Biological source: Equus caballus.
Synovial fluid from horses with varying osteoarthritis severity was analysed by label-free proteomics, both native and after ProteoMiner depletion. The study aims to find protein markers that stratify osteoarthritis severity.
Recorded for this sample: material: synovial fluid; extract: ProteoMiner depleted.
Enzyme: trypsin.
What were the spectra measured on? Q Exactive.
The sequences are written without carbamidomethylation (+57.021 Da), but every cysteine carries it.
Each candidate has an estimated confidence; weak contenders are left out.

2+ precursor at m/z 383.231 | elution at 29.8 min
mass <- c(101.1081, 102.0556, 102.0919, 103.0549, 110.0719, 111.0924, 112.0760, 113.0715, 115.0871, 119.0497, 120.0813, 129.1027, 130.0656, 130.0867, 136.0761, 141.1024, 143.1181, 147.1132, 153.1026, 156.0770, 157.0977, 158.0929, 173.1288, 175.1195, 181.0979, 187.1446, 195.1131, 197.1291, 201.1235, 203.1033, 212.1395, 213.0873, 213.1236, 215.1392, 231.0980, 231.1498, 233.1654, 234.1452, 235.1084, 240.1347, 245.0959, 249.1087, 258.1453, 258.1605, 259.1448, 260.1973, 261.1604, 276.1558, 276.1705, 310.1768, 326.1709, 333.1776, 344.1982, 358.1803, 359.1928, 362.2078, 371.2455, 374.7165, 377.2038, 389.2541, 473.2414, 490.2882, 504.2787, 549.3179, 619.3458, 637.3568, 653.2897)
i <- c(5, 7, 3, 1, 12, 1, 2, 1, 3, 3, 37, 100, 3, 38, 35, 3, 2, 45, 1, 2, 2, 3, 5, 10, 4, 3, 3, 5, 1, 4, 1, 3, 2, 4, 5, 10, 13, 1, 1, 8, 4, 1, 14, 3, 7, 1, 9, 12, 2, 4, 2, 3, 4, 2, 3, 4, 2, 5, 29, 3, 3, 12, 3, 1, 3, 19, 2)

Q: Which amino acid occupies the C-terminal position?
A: Serine, i.e. S.

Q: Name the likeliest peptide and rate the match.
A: {"KFLTLGS": 0.90}

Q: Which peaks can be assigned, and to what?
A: 101.1081 [a1], 120.0813 [immonium F], 258.1453 [y3-H2O], 258.1605 [b2-H2O], 259.1448 [b2-NH3], 276.1558 [y3], 276.1705 [b2], 344.1982 [int(FLT-H2O)], 359.1928 [y4-H2O], 362.2078 [int(FLT)], 371.2455 [b3-H2O], 374.7165 [precursor-NH3++], 377.2038 [y4], 389.2541 [b3], 490.2882 [y5], 619.3458 [y6-H2O], 637.3568 [y6]